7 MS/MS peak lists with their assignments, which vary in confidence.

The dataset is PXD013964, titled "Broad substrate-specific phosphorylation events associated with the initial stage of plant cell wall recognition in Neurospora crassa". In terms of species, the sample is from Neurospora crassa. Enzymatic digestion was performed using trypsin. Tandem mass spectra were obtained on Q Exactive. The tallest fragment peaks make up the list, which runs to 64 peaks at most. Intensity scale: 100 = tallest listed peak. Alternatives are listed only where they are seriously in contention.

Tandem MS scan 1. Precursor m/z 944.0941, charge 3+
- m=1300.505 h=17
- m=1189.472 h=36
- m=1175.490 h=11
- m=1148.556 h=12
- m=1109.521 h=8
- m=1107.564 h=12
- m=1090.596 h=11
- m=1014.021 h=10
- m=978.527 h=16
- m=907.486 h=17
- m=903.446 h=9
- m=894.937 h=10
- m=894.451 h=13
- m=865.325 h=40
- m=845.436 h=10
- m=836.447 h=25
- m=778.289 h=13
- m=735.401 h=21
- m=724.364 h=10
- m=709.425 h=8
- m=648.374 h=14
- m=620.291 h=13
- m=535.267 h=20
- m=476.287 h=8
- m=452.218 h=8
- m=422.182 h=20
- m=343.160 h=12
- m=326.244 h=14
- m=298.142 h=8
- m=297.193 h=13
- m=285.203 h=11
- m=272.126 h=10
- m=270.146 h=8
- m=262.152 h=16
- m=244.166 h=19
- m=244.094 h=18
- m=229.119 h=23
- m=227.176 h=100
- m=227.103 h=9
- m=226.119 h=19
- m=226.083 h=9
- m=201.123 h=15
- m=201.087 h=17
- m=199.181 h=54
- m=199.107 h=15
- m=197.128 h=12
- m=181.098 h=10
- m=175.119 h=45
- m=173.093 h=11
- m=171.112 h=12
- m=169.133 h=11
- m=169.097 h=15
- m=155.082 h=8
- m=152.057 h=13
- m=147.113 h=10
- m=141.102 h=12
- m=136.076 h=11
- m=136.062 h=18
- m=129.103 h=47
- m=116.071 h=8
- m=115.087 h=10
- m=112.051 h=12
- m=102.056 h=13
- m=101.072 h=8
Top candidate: EAAPT(+79.97)PVTSEDSETEVEAATSTASLTR
Match probability: 50%
Not ruled out: EAAPTPVTS(+79.97)EDSETEVEAATSTASLTR (prob. 10%); EAAPTPVTSEDS(+79.97)ETEVEAATSTASLTR (prob. 10%); EAAPTPVTSEDSET(+79.97)EVEAATSTASLTR (prob. 10%)
The doubt is over which residue is modified.
Fragment ions for the leading candidate:
- m=1300.505 h=17 unknown
- m=1189.472 h=36 unknown
- m=1175.490 h=11 unknown
- m=1148.556 h=12 unknown
- m=1109.521 h=8 unknown
- m=1107.564 h=12 y11
- m=1090.596 h=11 unknown
- m=1014.021 h=10 unknown
- m=978.527 h=16 y10
- m=907.486 h=17 y9
- m=903.446 h=9 unknown
- m=894.937 h=10 unknown
- m=894.451 h=13 unknown
- m=865.325 h=40 unknown
- m=845.436 h=10 unknown
- m=836.447 h=25 y8
- m=778.289 h=13 unknown
- m=735.401 h=21 y7
- m=724.364 h=10 unknown
- m=709.425 h=8 unknown
- m=648.374 h=14 y6
- m=620.291 h=13 unknown
- m=535.267 h=20 unknown
- m=476.287 h=8 y4
- m=452.218 h=8 b5-H3PO4
- m=422.182 h=20 unknown
- m=343.160 h=12 unknown
- m=326.244 h=14 unknown
- m=298.142 h=8 unknown
- m=297.193 h=13 unknown
- m=285.203 h=11 unknown
- m=272.126 h=10 b3
- m=270.146 h=8 unknown
- m=262.152 h=16 unknown
- m=244.166 h=19 unknown
- m=244.094 h=18 unknown
- m=229.119 h=23 unknown
- m=227.176 h=100 unknown
- m=227.103 h=9 unknown
- m=226.119 h=19 unknown
- m=226.083 h=9 unknown
- m=201.123 h=15 unknown
- m=201.087 h=17 b2
- m=199.181 h=54 unknown
- m=199.107 h=15 unknown
- m=197.128 h=12 unknown
- m=181.098 h=10 unknown
- m=175.119 h=45 y1
- m=173.093 h=11 a2
- m=171.112 h=12 unknown
- m=169.133 h=11 unknown
- m=169.097 h=15 unknown
- m=155.082 h=8 unknown
- m=152.057 h=13 unknown
- m=147.113 h=10 unknown
- m=141.102 h=12 unknown
- m=136.076 h=11 unknown
- m=136.062 h=18 unknown
- m=129.103 h=47 unknown
- m=116.071 h=8 unknown
- m=115.087 h=10 unknown
- m=112.051 h=12 unknown
- m=102.056 h=13 a1
- m=101.072 h=8 unknown

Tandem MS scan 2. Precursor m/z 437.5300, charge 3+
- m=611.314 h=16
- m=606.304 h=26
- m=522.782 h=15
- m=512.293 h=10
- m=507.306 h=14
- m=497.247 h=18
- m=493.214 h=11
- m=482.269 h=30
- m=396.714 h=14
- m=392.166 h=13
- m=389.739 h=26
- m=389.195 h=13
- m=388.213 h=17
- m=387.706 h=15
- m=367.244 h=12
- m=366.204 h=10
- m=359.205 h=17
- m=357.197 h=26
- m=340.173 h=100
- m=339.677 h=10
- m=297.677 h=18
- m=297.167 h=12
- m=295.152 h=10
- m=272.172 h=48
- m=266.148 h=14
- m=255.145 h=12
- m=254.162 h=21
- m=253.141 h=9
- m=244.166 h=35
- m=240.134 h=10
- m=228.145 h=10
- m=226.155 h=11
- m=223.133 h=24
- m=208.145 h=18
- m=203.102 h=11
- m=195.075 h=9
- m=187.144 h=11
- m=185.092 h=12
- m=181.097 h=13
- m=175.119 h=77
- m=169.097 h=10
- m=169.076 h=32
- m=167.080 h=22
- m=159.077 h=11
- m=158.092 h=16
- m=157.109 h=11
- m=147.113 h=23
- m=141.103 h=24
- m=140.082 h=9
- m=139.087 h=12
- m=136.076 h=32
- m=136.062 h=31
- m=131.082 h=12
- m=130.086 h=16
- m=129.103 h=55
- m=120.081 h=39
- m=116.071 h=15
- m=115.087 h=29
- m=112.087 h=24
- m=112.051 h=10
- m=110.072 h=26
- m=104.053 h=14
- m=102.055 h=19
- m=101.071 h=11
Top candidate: RPLDESSS(+79.97)PSR
Match probability: 50%
Not ruled out: RPLDES(+79.97)SSPSR (prob. 20%); RPLDESS(+79.97)SPSR (prob. 20%)
The doubt is over which residue is modified.
From protein: KH domain RNA binding protein (NCU09237, Q7SCU3) | Protein's organism: Neurospora crassa
Fragment ions for the leading candidate:
- m=611.314 h=16 b5
- m=606.304 h=26 unknown
- m=522.782 h=15 unknown
- m=512.293 h=10 unknown
- m=507.306 h=14 unknown
- m=497.247 h=18 unknown
- m=493.214 h=11 unknown
- m=482.269 h=30 b4
- m=396.714 h=14 unknown
- m=392.166 h=13 unknown
- m=389.739 h=26 unknown
- m=389.195 h=13 unknown
- m=388.213 h=17 unknown
- m=387.706 h=15 unknown
- m=367.244 h=12 b3
- m=366.204 h=10 unknown
- m=359.205 h=17 y3
- m=357.197 h=26 unknown
- m=340.173 h=100 unknown
- m=339.677 h=10 unknown
- m=297.677 h=18 unknown
- m=297.167 h=12 unknown
- m=295.152 h=10 unknown
- m=272.172 h=48 unknown
- m=266.148 h=14 unknown
- m=255.145 h=12 unknown
- m=254.162 h=21 b2
- m=253.141 h=9 unknown
- m=244.166 h=35 unknown
- m=240.134 h=10 unknown
- m=228.145 h=10 unknown
- m=226.155 h=11 unknown
- m=223.133 h=24 unknown
- m=208.145 h=18 unknown
- m=203.102 h=11 unknown
- m=195.075 h=9 unknown
- m=187.144 h=11 unknown
- m=185.092 h=12 unknown
- m=181.097 h=13 unknown
- m=175.119 h=77 y1
- m=169.097 h=10 unknown
- m=169.076 h=32 unknown
- m=167.080 h=22 unknown
- m=159.077 h=11 unknown
- m=158.092 h=16 y1-NH3
- m=157.109 h=11 y1-H2O
- m=147.113 h=23 unknown
- m=141.103 h=24 unknown
- m=140.082 h=9 unknown
- m=139.087 h=12 unknown
- m=136.076 h=32 unknown
- m=136.062 h=31 unknown
- m=131.082 h=12 unknown
- m=130.086 h=16 unknown
- m=129.103 h=55 unknown
- m=120.081 h=39 unknown
- m=116.071 h=15 unknown
- m=115.087 h=29 unknown
- m=112.087 h=24 Imm-R-NH3
- m=112.051 h=10 unknown
- m=110.072 h=26 unknown
- m=104.053 h=14 unknown
- m=102.055 h=19 Imm-E
- m=101.071 h=11 unknown

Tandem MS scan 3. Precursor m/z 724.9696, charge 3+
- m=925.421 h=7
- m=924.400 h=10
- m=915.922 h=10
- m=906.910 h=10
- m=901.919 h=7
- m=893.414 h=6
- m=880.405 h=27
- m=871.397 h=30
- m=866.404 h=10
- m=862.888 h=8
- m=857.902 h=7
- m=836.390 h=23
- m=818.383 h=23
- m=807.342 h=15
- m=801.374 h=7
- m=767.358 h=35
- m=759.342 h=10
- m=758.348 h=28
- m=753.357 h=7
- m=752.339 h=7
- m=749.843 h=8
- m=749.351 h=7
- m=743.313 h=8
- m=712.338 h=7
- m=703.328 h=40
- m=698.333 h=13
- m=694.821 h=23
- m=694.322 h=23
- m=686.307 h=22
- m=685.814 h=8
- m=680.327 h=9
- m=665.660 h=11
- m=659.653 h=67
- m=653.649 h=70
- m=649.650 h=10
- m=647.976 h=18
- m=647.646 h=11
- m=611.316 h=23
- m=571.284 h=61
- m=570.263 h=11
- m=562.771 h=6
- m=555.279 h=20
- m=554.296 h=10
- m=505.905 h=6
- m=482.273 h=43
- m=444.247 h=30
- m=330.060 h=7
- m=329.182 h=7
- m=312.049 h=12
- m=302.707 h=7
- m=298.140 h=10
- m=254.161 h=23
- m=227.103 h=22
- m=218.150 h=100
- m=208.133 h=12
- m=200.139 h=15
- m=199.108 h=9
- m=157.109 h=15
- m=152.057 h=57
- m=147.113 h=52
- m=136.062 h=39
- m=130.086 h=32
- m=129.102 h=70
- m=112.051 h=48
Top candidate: RPLDES(+79.97)SS(+79.97)PSRNDQPEAK
Match probability: 50%
Not ruled out: RPLDESS(+79.97)S(+79.97)PSRNDQPEAK (prob. 40%); RPLDES(+79.97)S(+79.97)SPSRNDQPEAK (prob. 5%)
The doubt is over which residue is modified.
From protein: KH domain RNA binding protein (NCU09237, Q7SCU3) | Protein's organism: Neurospora crassa
Fragment ions for the leading candidate:
- m=925.421 h=7 unknown
- m=924.400 h=10 unknown
- m=915.922 h=10 unknown
- m=906.910 h=10 unknown
- m=901.919 h=7 unknown
- m=893.414 h=6 unknown
- m=880.405 h=27 unknown
- m=871.397 h=30 unknown
- m=866.404 h=10 unknown
- m=862.888 h=8 unknown
- m=857.902 h=7 unknown
- m=836.390 h=23 unknown
- m=818.383 h=23 unknown
- m=807.342 h=15 unknown
- m=801.374 h=7 y7
- m=767.358 h=35 unknown
- m=759.342 h=10 unknown
- m=758.348 h=28 unknown
- m=753.357 h=7 unknown
- m=752.339 h=7 unknown
- m=749.843 h=8 unknown
- m=749.351 h=7 unknown
- m=743.313 h=8 unknown
- m=712.338 h=7 unknown
- m=703.328 h=40 unknown
- m=698.333 h=13 unknown
- m=694.821 h=23 unknown
- m=694.322 h=23 unknown
- m=686.307 h=22 unknown
- m=685.814 h=8 unknown
- m=680.327 h=9 unknown
- m=665.660 h=11 unknown
- m=659.653 h=67 unknown
- m=653.649 h=70 unknown
- m=649.650 h=10 unknown
- m=647.976 h=18 unknown
- m=647.646 h=11 unknown
- m=611.316 h=23 b5
- m=571.284 h=61 y10^2+
- m=570.263 h=11 int. PSRND
- m=562.771 h=6 y10-NH3^2+
- m=555.279 h=20 y5-NH3
- m=554.296 h=10 y5-H2O
- m=505.905 h=6 unknown
- m=482.273 h=43 b4
- m=444.247 h=30 y4
- m=330.060 h=7 unknown
- m=329.182 h=7 y3-H2O
- m=312.049 h=12 unknown
- m=302.707 h=7 unknown
- m=298.140 h=10 int. PEA
- m=254.161 h=23 b2
- m=227.103 h=22 unknown
- m=218.150 h=100 y2
- m=208.133 h=12 unknown
- m=200.139 h=15 y2-H2O
- m=199.108 h=9 unknown
- m=157.109 h=15 unknown
- m=152.057 h=57 unknown
- m=147.113 h=52 y1
- m=136.062 h=39 unknown
- m=130.086 h=32 y1-NH3
- m=129.102 h=70 y1-H2O
- m=112.051 h=48 unknown

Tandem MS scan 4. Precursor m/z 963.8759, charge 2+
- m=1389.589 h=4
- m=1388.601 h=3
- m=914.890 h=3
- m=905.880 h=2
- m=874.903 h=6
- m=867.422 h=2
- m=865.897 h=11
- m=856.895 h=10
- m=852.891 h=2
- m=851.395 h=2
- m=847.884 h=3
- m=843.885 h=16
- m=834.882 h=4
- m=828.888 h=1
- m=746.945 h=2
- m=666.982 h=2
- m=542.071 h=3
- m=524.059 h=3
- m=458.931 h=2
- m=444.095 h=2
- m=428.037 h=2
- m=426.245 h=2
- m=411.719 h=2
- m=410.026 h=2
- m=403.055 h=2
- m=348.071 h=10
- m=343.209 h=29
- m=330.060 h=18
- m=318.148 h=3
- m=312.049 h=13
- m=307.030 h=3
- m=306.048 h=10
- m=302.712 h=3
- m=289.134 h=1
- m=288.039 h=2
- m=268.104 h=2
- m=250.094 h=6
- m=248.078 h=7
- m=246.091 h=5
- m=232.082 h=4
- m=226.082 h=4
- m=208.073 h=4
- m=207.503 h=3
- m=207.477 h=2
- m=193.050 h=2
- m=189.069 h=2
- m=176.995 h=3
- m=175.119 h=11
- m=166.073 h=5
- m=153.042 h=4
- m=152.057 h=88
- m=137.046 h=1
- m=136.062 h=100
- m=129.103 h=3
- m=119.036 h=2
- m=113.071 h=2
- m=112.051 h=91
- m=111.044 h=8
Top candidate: GMGAT(+79.97)SASSDGSGRTT(+79.97)PAR
Match probability: 25%
Not ruled out: GMGATS(+79.97)ASSDGSGRTT(+79.97)PAR (prob. 25%); GMGATSASS(+79.97)DGSGRTT(+79.97)PAR (prob. 15%); GMGATSAS(+79.97)SDGSGRTT(+79.97)PAR (prob. 10%)
The doubt is over which residue is modified.
Fragment ions for the leading candidate:
- m=1389.589 h=4 unknown
- m=1388.601 h=3 unknown
- m=914.890 h=3 p-H3PO4^2+
- m=905.880 h=2 unknown
- m=874.903 h=6 unknown
- m=867.422 h=2 unknown
- m=865.897 h=11 unknown
- m=856.895 h=10 unknown
- m=852.891 h=2 unknown
- m=851.395 h=2 unknown
- m=847.884 h=3 unknown
- m=843.885 h=16 unknown
- m=834.882 h=4 unknown
- m=828.888 h=1 unknown
- m=746.945 h=2 unknown
- m=666.982 h=2 unknown
- m=542.071 h=3 unknown
- m=524.059 h=3 unknown
- m=458.931 h=2 unknown
- m=444.095 h=2 unknown
- m=428.037 h=2 unknown
- m=426.245 h=2 y4-H3PO4
- m=411.719 h=2 unknown
- m=410.026 h=2 unknown
- m=403.055 h=2 unknown
- m=348.071 h=10 unknown
- m=343.209 h=29 y3
- m=330.060 h=18 unknown
- m=318.148 h=3 unknown
- m=312.049 h=13 unknown
- m=307.030 h=3 unknown
- m=306.048 h=10 unknown
- m=302.712 h=3 unknown
- m=289.134 h=1 unknown
- m=288.039 h=2 unknown
- m=268.104 h=2 unknown
- m=250.094 h=6 unknown
- m=248.078 h=7 unknown
- m=246.091 h=5 b3
- m=232.082 h=4 unknown
- m=226.082 h=4 unknown
- m=208.073 h=4 unknown
- m=207.503 h=3 unknown
- m=207.477 h=2 unknown
- m=193.050 h=2 unknown
- m=189.069 h=2 b2
- m=176.995 h=3 unknown
- m=175.119 h=11 y1
- m=166.073 h=5 unknown
- m=153.042 h=4 unknown
- m=152.057 h=88 unknown
- m=137.046 h=1 unknown
- m=136.062 h=100 unknown
- m=129.103 h=3 unknown
- m=119.036 h=2 unknown
- m=113.071 h=2 unknown
- m=112.051 h=91 unknown
- m=111.044 h=8 unknown

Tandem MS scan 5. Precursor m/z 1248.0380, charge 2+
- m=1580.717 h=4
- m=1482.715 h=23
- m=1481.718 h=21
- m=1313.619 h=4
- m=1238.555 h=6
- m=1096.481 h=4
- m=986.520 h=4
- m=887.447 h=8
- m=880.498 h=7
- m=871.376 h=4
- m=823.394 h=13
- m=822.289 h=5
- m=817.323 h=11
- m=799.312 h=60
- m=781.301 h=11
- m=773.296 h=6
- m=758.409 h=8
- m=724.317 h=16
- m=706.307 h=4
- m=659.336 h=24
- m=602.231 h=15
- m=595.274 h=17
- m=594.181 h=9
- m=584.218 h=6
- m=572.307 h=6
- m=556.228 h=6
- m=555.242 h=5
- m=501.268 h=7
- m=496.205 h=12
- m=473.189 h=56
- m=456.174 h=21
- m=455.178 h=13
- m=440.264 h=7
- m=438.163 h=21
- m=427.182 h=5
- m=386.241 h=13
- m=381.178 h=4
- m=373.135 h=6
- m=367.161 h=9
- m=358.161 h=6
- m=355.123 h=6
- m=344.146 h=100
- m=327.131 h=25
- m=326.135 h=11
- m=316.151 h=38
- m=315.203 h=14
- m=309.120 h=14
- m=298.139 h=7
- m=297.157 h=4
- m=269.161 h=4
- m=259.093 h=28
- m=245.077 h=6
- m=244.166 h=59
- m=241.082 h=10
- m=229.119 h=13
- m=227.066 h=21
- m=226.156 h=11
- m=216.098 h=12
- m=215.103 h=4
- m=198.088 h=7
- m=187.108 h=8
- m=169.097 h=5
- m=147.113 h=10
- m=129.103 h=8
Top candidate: (+42.01)-SDVEENTVPAS(+79.97)EEVEVSADAAPK
Match probability: 98%
Share of listed intensity explained: 74% | Bond coverage: 16 of 22 | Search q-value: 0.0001 | From protein: 40S ribosomal protein S12 (NCU06432, Q7RV74) | Protein's organism: Neurospora crassa
Fragment ions:
- m=1580.717 h=4 unknown
- m=1482.715 h=23 y15-H3PO4 isotope
- m=1481.718 h=21 y15-H3PO4
- m=1313.619 h=4 y13-H3PO4
- m=1238.555 h=6 unknown
- m=1096.481 h=4 unknown
- m=986.520 h=4 y10
- m=887.447 h=8 y9
- m=880.498 h=7 unknown
- m=871.376 h=4 unknown
- m=823.394 h=13 unknown
- m=822.289 h=5 unknown
- m=817.323 h=11 b7
- m=799.312 h=60 b7-H2O
- m=781.301 h=11 unknown
- m=773.296 h=6 unknown
- m=758.409 h=8 y8
- m=724.317 h=16 unknown
- m=706.307 h=4 y13^2+
- m=659.336 h=24 y7
- m=602.231 h=15 b5
- m=595.274 h=17 unknown
- m=594.181 h=9 int. PAS(+79.97)EE
- m=584.218 h=6 b5-H2O
- m=572.307 h=6 y6
- m=556.228 h=6 unknown
- m=555.242 h=5 unknown
- m=501.268 h=7 y5
- m=496.205 h=12 unknown
- m=473.189 h=56 b4
- m=456.174 h=21 unknown
- m=455.178 h=13 b4-H2O
- m=440.264 h=7 unknown
- m=438.163 h=21 unknown
- m=427.182 h=5 unknown
- m=386.241 h=13 y4
- m=381.178 h=4 unknown
- m=373.135 h=6 int. EEN
- m=367.161 h=9 unknown
- m=358.161 h=6 int. VEE
- m=355.123 h=6 int. EEN-H2O
- m=344.146 h=100 b3
- m=327.131 h=25 unknown
- m=326.135 h=11 b3-H2O
- m=316.151 h=38 a3
- m=315.203 h=14 y3
- m=309.120 h=14 unknown
- m=298.139 h=7 unknown
- m=297.157 h=4 unknown
- m=269.161 h=4 unknown
- m=259.093 h=28 int. EE
- m=245.077 h=6 b2
- m=244.166 h=59 y2
- m=241.082 h=10 int. EE-H2O
- m=229.119 h=13 int. VE
- m=227.066 h=21 b2-H2O
- m=226.156 h=11 y2-H2O
- m=216.098 h=12 int. NT
- m=215.103 h=4 int. DV
- m=198.088 h=7 int. NT-H2O
- m=187.108 h=8 int. VS
- m=169.097 h=5 int. PA
- m=147.113 h=10 y1
- m=129.103 h=8 y1-H2O

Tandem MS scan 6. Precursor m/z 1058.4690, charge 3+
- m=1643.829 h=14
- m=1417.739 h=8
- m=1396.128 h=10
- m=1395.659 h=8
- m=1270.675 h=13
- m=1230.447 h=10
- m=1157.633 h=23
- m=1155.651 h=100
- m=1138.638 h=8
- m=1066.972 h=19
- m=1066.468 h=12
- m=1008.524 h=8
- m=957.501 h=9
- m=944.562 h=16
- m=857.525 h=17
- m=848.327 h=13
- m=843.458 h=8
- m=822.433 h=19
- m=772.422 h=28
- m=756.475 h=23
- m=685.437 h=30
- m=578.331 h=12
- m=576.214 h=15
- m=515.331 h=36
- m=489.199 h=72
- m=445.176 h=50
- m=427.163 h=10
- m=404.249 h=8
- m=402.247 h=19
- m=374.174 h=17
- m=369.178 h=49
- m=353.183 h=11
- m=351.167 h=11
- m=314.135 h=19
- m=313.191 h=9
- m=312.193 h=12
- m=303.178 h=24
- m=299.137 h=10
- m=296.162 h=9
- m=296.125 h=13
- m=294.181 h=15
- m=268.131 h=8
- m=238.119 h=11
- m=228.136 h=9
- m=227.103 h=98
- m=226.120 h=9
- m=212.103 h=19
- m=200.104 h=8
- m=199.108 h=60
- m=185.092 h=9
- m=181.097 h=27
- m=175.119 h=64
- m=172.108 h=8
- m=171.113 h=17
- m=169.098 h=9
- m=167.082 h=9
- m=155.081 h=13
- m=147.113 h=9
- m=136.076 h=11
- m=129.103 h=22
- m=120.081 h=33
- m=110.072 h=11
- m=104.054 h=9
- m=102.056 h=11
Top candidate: (-17.03)-QTTMMSNAS(+79.97)DDTAIPEFDPNSTAGILVQR
Match probability: 55%
Not ruled out: (-17.03)-QTTMMSNASDDT(+79.97)AIPEFDPNSTAGILVQR (prob. 35%)
The doubt is over which residue is modified.
From protein: PH domain-containing protein (NCU03886, Q7RZE1) | Protein's organism: Neurospora crassa
Fragment ions for the leading candidate:
- m=1643.829 h=14 y15
- m=1417.739 h=8 y13
- m=1396.128 h=10 unknown
- m=1395.659 h=8 unknown
- m=1270.675 h=13 y12
- m=1230.447 h=10 unknown
- m=1157.633 h=23 unknown
- m=1155.651 h=100 y11
- m=1138.638 h=8 unknown
- m=1066.972 h=19 unknown
- m=1066.468 h=12 unknown
- m=1008.524 h=8 unknown
- m=957.501 h=9 unknown
- m=944.562 h=16 y9
- m=857.525 h=17 y8
- m=848.327 h=13 b8
- m=843.458 h=8 unknown
- m=822.433 h=19 y15^2+
- m=772.422 h=28 unknown
- m=756.475 h=23 y7
- m=685.437 h=30 y6
- m=578.331 h=12 y11^2+
- m=576.214 h=15 b5
- m=515.331 h=36 y4
- m=489.199 h=72 int. PEFD
- m=445.176 h=50 b4
- m=427.163 h=10 b4-H2O
- m=404.249 h=8 unknown
- m=402.247 h=19 y3
- m=374.174 h=17 int. PEF
- m=369.178 h=49 unknown
- m=353.183 h=11 unknown
- m=351.167 h=11 unknown
- m=314.135 h=19 b3
- m=313.191 h=9 unknown
- m=312.193 h=12 unknown
- m=303.178 h=24 y2
- m=299.137 h=10 int. PNS
- m=296.162 h=9 unknown
- m=296.125 h=13 b3-H2O
- m=294.181 h=15 unknown
- m=268.131 h=8 unknown
- m=238.119 h=11 unknown
- m=228.136 h=9 int. VQ
- m=227.103 h=98 int. PE
- m=226.120 h=9 unknown
- m=212.103 h=19 int. PN
- m=200.104 h=8 unknown
- m=199.108 h=60 int. PE-CO
- m=185.092 h=9 a2
- m=181.097 h=27 unknown
- m=175.119 h=64 y1
- m=172.108 h=8 unknown
- m=171.113 h=17 int. GI
- m=169.098 h=9 unknown
- m=167.082 h=9 unknown
- m=155.081 h=13 unknown
- m=147.113 h=9 unknown
- m=136.076 h=11 unknown
- m=129.103 h=22 unknown
- m=120.081 h=33 Imm-F
- m=110.072 h=11 unknown
- m=104.054 h=9 Imm-M
- m=102.056 h=11 Imm-E

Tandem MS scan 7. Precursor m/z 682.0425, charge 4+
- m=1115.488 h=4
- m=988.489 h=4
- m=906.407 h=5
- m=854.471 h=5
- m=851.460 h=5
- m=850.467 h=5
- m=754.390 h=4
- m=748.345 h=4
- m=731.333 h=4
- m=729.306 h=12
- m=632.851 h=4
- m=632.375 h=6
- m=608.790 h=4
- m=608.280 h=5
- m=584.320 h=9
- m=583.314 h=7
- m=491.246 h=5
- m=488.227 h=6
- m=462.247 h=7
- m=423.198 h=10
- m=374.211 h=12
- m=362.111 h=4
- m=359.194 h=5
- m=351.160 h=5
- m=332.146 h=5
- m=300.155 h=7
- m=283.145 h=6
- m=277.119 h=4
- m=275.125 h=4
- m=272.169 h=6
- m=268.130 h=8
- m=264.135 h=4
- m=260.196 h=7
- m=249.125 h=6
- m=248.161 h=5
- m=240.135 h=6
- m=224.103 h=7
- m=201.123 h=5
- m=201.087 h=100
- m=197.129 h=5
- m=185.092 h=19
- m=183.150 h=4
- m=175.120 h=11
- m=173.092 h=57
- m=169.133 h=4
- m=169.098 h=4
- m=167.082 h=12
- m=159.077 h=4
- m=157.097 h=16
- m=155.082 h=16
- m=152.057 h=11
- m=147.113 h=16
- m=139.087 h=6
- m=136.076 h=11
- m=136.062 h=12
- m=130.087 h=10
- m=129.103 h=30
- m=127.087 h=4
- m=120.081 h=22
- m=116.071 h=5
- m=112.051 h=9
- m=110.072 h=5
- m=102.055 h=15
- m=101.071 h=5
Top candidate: unidentified